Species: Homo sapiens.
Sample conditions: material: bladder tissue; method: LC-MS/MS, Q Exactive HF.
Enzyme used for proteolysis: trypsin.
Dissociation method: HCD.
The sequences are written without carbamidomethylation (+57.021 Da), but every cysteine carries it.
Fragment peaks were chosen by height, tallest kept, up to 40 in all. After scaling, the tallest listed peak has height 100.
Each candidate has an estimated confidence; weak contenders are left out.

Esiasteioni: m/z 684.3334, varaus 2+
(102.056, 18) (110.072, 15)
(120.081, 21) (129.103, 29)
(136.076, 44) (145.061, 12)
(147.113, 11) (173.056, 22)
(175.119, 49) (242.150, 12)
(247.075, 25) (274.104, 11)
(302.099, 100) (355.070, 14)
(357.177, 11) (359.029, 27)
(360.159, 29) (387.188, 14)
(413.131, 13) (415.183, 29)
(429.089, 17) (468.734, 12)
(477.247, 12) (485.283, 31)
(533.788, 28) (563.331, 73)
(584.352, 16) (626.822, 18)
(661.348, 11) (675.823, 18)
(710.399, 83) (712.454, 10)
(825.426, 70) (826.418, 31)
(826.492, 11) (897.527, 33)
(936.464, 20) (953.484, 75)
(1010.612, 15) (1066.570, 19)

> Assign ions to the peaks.
y1 = 175.12 | y4 = 563.33 | y5 = 710.40 | y6 = 825.43 | y7 = 953.48 | y7++ = 477.25 | y8 = 1066.57 | y8++ = 533.79 | y10++ = 626.82 | b2 = 173.06 | b3 = 302.10 | b4 = 415.18 | y7-NH3 = 936.46 | y7-NH3++ = 468.73 | a2 = 145.06 | a3 = 274.10 | a4 = 387.19 | parent-NH3++ = 675.82 | internal LQ = 242.15 | internal LQD = 357.18 | Imm-E = 102.06 | Imm-F = 120.08 | Imm-Y = 136.08

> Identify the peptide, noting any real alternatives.
N[Deamidated]GELQDFPYKR
Match confidence: 99%

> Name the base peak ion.
The ion b3 accounts for m/z 302.099: the first 3 residues (NGE), charge 1+.

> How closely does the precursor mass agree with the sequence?
Error +0.4 ppm vs. calculated m/z 684.3331.

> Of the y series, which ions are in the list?
y1, y4, y5, y6, y7, y8 and y10.

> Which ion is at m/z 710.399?
The identity of the m/z 710.399 peak is y5: the last 5 residues (FPYKR), charge 1+.